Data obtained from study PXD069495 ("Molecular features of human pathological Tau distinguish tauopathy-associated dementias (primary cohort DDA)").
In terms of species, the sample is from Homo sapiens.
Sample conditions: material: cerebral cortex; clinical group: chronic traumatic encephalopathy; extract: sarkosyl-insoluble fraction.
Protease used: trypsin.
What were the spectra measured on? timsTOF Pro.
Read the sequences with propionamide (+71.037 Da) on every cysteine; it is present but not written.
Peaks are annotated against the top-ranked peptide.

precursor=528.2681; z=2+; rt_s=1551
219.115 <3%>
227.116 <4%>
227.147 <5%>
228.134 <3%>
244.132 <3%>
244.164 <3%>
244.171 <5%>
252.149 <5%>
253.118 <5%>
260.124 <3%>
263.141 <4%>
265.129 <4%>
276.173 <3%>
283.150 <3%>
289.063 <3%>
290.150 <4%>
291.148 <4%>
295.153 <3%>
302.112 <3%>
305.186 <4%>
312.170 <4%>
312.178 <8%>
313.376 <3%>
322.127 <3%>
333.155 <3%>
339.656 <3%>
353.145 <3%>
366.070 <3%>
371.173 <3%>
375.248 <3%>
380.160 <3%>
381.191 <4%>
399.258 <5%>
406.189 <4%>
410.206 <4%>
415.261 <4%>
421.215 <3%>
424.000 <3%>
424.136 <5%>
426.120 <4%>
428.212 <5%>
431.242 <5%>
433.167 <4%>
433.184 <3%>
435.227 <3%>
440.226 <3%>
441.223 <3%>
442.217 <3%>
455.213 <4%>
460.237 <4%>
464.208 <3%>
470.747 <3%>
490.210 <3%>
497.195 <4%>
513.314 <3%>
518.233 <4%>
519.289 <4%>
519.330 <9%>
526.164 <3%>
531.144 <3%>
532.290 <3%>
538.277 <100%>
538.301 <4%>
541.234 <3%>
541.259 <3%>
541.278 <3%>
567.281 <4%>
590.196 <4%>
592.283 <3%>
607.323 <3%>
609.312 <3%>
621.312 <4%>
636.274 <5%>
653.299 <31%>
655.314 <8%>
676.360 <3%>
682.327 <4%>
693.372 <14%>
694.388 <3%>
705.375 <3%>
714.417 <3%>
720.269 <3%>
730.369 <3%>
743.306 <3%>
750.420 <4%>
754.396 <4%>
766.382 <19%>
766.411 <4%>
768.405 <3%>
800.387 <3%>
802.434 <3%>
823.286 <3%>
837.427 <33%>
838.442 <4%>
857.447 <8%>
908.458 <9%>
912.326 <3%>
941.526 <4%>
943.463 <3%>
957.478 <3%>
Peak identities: 219.115 -> b2; 290.150 -> b3; 295.153 -> y2-NH3; 312.178 -> y2; 410.206 -> y7-H2O²⁺; 441.223 -> y3; 455.213 -> LDPE internal; 538.277 -> y4; 636.274 -> y5-NH3; 653.299 -> y5; 766.382 -> y6; 837.427 -> y7; 908.458 -> y8
Matches:
1. FAALDPEHR: 99%
PTMs: none; Elemental formula: C47H70N14O14; Calculated monoisotopic mass: 1054.5196 Da; Precursor mass error: +1.9 ppm; Protein match: PHD finger protein 24 (PHF24, Q9UPV7)